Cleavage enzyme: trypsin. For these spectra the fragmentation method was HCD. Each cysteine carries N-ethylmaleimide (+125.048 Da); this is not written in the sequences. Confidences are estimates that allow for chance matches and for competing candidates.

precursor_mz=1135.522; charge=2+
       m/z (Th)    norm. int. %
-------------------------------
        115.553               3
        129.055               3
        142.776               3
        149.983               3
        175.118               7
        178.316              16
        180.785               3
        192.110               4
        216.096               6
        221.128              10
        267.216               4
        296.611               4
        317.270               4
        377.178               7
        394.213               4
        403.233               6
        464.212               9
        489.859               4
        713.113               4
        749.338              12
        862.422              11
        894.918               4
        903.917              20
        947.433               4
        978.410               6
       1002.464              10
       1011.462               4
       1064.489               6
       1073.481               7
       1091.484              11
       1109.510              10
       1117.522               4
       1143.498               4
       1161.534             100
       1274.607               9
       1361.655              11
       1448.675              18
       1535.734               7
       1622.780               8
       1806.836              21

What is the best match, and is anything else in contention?
TFQSPSSSSSLPSDLGSSDLDR (prob. 0.99)

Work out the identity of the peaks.
175.12 = y_1; 403.23 = y_3; 749.34 = y_7; 862.42 = y_8; 1064.49 = y_10; 1161.53 = y_11; 1274.61 = y_12; 1361.66 = y_13; 1448.68 = y_14; 1535.73 = y_15; 1622.78 = y_16; 1806.84 = y_18; 903.92 = y_18++; 947.43 = y_19++; 1011.46 = y_20++; 377.18 = b_3; 464.21 = b_4; 1109.51 = b_11; 894.92 = y_18-H2O++; 1002.46 = y_20-H2O++; 978.41 = b_10-H2O; 1091.48 = b_11-H2O; 221.13 = a_2; 216.10 = QS internal

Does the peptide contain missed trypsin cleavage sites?
There are none.

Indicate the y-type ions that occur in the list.
y1, y3, y7, y8, y10, y11, y12, y13, y14, y15, y16, y18, y19 and y20.

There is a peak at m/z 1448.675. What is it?
m/z 1448.675 is assigned as y_14, that is, the last 14 residues (SSLPSDLGSSDLDR), charge 1+.